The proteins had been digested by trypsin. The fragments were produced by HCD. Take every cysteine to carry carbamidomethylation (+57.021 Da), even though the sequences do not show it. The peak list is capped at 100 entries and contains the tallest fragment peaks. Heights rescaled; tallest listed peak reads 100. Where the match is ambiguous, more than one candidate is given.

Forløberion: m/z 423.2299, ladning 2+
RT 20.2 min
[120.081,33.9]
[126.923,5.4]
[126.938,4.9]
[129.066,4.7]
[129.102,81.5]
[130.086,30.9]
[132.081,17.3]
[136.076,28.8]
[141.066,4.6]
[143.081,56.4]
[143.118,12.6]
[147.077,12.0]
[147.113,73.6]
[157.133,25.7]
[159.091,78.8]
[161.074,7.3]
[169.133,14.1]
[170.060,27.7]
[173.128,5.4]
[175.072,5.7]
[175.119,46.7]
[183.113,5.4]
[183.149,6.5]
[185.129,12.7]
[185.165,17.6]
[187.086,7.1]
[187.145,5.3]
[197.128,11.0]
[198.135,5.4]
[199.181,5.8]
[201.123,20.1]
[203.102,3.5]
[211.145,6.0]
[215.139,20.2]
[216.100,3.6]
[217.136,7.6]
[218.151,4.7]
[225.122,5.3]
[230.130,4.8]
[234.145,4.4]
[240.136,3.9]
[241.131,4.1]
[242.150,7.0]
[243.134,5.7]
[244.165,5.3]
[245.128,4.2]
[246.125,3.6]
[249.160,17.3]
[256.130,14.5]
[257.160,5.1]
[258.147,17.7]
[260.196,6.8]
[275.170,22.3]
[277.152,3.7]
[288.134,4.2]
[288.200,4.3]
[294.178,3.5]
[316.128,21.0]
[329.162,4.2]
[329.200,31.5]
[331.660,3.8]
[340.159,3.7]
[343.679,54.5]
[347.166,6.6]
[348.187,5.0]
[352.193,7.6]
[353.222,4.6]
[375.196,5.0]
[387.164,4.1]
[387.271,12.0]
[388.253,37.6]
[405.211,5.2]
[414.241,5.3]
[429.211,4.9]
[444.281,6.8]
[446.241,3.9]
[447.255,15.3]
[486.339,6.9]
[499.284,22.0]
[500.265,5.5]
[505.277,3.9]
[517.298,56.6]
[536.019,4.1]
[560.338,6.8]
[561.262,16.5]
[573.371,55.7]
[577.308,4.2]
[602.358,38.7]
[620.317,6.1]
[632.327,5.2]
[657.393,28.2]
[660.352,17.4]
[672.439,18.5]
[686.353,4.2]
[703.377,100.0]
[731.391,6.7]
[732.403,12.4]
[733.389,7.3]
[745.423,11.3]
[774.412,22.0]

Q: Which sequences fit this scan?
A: AAWELQK (prob. 90%); alternatively AAWEQIK (prob. 10%)

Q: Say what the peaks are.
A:
129.10	y1-H2O
130.09	y1-NH3
143.08	b2
147.11	y1
159.09	immonium W
257.16	y2-H2O
258.15	y2-NH3
275.17	y2
329.16	b3
343.68	y5-NH3^2
352.19	y5^2
387.16	int(AWE)
388.25	y3
429.21	int(WEL)
499.28	y4-H2O
500.27	y4-NH3
517.30	y4
686.35	y5-NH3
703.38	y5
774.41	y6

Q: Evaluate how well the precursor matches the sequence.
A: Error in ppm: +1.1 (calculated m/z 423.2294).

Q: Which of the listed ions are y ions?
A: y1, y2, y3, y4, y5 and y6.

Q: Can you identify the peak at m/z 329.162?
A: The peak at m/z 329.162 comes from b3, that is, the first 3 residues (AAW), charge 1+.